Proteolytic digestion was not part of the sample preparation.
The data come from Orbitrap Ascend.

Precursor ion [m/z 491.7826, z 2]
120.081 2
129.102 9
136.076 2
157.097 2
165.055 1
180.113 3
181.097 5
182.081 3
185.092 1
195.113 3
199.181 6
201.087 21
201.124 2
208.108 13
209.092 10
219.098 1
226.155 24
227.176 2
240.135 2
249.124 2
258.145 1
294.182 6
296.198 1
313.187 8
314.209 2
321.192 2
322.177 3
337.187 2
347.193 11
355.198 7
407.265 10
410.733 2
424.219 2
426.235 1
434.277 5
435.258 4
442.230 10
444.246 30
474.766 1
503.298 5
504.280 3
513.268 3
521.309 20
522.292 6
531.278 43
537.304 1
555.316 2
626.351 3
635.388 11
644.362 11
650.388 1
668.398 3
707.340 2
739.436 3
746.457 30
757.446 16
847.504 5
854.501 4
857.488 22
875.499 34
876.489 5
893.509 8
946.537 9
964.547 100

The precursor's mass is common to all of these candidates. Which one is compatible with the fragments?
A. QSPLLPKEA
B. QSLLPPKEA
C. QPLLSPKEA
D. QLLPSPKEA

QPLLSPKEA, choice C. The matched b and y ions number 6 for A, 5 for B, 8 for C and 6 for D.

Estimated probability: 99%
Interpreted peaks: int SP-CO (157.097), int SP (185.092), int LL-CO (199.181), y2-H2O (201.087), int LS (201.124), b2-H2O (208.108), b2-NH3 (209.092), y2 (219.098), int PK (226.155), int LL (227.176), int KE-H2O (240.135), int KE (258.145), int LLS-H2O (296.198), int SPK (313.187), int LLS (314.209), b3-H2O (321.192), b3-NH3 (322.177), int PKE-H2O (337.187), y3 (347.193), int PKE (355.198), y4-H2O (426.235), b4-H2O (434.277), b4-NH3 (435.258), int SPKE (442.230), y4 (444.246), y5-H2O (513.268), b5-H2O (521.309), b5-NH3 (522.292), y5 (531.278), y6-H2O (626.351), y6 (644.362), y7-H2O (739.436), b7-H2O (746.457), y7 (757.446), y8 (854.501), b8-H2O (875.499), b8-NH3 (876.489), b8 (893.509)